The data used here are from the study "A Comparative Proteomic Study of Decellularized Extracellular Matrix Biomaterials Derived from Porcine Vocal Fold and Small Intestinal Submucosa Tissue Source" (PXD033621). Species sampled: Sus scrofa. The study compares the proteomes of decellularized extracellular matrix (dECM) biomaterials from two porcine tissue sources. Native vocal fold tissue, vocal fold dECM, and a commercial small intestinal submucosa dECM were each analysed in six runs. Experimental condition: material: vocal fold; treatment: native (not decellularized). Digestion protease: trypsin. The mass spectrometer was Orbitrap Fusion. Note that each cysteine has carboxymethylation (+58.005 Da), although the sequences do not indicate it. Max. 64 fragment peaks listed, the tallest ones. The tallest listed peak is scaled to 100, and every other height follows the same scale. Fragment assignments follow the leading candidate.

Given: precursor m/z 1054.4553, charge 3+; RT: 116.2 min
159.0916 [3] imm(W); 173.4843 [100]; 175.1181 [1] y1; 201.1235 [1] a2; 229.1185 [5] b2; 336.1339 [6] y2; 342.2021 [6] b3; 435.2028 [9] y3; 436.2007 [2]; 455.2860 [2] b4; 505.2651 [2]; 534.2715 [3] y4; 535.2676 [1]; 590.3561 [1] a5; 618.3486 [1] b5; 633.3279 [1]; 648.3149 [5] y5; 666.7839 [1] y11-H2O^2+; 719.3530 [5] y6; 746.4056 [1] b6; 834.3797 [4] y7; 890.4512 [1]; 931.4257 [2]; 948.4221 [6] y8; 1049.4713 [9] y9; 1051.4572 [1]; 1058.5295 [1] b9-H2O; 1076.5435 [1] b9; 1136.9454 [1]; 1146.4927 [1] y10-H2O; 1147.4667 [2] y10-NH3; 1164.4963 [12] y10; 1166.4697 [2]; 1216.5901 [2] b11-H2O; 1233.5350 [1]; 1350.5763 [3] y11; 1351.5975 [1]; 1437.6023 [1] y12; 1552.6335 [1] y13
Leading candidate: VEILYQGSWGTVCDDSWDTNDANVVCR
P(correct): 99%
Mods: only the fixed ones
Formula: C134H197N35O50S2
Precursor mass error: +1.6 ppm
Intensity explained: 45%
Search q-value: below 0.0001
Measured neutral mass: 3160.344 Da